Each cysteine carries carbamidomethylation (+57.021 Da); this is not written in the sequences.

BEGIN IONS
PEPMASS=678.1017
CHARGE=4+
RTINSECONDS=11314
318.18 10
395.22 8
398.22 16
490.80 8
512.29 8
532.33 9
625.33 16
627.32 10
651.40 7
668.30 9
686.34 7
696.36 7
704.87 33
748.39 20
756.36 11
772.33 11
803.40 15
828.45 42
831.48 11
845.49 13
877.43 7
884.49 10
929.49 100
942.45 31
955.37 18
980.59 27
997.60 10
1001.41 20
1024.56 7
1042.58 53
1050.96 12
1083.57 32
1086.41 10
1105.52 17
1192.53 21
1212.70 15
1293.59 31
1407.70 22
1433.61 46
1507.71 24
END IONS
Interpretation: TMNVVVAIEEQSPDIAQCVHVNKK - toss-up
Fragment ions:
884.49 y7
1083.57 y9
704.87 y12^2+
748.39 y13^2+
696.36 y12-NH3^2+
803.40 y14-H2O^2+
627.32 b6-NH3

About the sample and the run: The study covers Homo sapiens and Toxoplasma gondii RH. The study tests whether the transcription factors AP2XII-1 and AP2XI-2 repress merozoite genes in Toxoplasma tachyzoites. Human fibroblasts were infected with an RH strain in which both factors carry auxin-inducible degrons. The cells were treated with indole-3-acetic acid for 24, 32 or 48 h or mock-treated, and whole-proteome changes were measured in three biological replicates per condition. The sample: strain: RH AP2XII-1 mAID / AP2XI-2 mAID; material: infected human foreskin fibroblast cells; genotype: AP2XII-1 and AP2XI-2 conditional double knockdown (auxin-inducible degron); treatment: indole-3-acetic acid (AP2 depletion); time: 48 h; medium: DMEM with 10% fetal bovine serum. Proteolysis: trypsin. Spectra from Q Exactive HF.